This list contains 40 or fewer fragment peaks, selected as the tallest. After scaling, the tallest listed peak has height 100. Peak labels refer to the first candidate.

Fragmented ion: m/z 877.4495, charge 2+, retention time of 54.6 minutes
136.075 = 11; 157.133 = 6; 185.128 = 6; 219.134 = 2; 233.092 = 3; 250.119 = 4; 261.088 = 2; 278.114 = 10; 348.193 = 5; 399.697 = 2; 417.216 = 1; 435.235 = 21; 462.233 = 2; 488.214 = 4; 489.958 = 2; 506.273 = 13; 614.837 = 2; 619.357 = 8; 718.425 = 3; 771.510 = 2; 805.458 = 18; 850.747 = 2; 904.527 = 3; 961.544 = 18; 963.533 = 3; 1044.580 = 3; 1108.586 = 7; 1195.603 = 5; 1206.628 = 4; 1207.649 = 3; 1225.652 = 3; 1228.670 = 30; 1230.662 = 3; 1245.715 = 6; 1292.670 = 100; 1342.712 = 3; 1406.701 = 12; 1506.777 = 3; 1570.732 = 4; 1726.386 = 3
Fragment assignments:
136.075  imm. Y
157.133  a2
185.128  b2
250.119  int YN-CO
278.114  int YN
348.193  b3
435.235  y3
462.233  b4
488.214  int PSM(+15.99)GV
506.273  y4
619.357  y5
718.425  y6
805.458  y7
904.527  y8
961.544  y9
1044.580  y10-CH4SO
1108.586  y10
1228.670  y12-CH4SO
1292.670  y12
1342.712  y13-CH4SO
1406.701  y13
Suggested sequence: AIYNPSM(+15.99)GVSVLAPYR
Confidence: 0.99
PTMs: oxidation on M7
Formula: C79H124N20O23S
Mass error: -1.4 ppm
Share of listed intensity explained: 84%
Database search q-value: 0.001
Order taken from the database: A1-I2, P5-S6, P14-R16

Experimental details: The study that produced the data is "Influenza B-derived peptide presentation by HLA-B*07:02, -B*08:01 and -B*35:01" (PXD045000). The sample was taken from Homo sapiens. Recorded for this sample: strain: C1R.B*07:02; material: B-lymphoblastoid cells; genotype: transfected with HLA-B*07:02; treatment: uninfected; extract: HLA class I peptides immunopurified with W6/32 antibody; fraction: pool 5. The samples were not digested with a protease. Instrument used: Q Exactive.